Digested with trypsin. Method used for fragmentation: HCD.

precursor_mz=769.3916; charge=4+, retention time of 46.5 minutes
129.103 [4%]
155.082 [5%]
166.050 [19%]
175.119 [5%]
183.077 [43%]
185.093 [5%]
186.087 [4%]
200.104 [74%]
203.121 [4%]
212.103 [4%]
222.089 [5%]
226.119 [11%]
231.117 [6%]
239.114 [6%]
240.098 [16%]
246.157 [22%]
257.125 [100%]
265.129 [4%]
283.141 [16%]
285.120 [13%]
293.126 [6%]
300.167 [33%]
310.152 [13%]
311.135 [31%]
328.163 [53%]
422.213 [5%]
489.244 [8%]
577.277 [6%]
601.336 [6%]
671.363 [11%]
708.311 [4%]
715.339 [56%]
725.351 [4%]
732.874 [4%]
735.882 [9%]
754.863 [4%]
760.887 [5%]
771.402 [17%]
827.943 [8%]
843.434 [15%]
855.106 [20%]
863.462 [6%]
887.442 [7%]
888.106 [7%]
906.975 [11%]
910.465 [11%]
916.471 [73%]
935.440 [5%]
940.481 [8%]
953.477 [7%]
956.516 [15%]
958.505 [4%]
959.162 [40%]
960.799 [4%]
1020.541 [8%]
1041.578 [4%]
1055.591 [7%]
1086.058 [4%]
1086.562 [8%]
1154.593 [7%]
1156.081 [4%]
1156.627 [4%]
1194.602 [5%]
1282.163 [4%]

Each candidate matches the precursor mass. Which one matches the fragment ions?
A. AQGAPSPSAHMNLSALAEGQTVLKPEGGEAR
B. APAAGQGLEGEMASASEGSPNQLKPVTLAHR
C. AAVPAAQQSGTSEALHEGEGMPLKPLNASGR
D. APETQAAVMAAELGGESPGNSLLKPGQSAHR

AQGAPSPSAHMNLSALAEGQTVLKPEGGEAR, option A.

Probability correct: 99%
Peak labels:
b3 257.125
b2 200.104
y27(3+) 916.471
y7 715.339
b4 328.163
b2-NH3 183.077
y29(3+) 959.162
a4 300.167
b4-NH3 311.135
y2 246.157
y25(3+) 855.106
y15(2+) 771.402
b3-NH3 240.098
y9 956.516
y8 843.434
b4-H2O 310.152
y13(2+) 671.363
int(GAP) 226.119
y18(2+) 906.975
y14(2+) 735.882
y20(2+) 1020.541
y5 489.244
y21(2+)+i 1086.562
y16(2+) 827.943
y10 1055.591
y22(2+) 1154.593
b3-H2O 239.114
int(PSPSAH) 577.277
y17(2+) 863.462
int(PS) 185.093
y1 175.119
y21(2+) 1086.058
y25(2+) 1282.163
y11 1156.627
int(QG) 186.087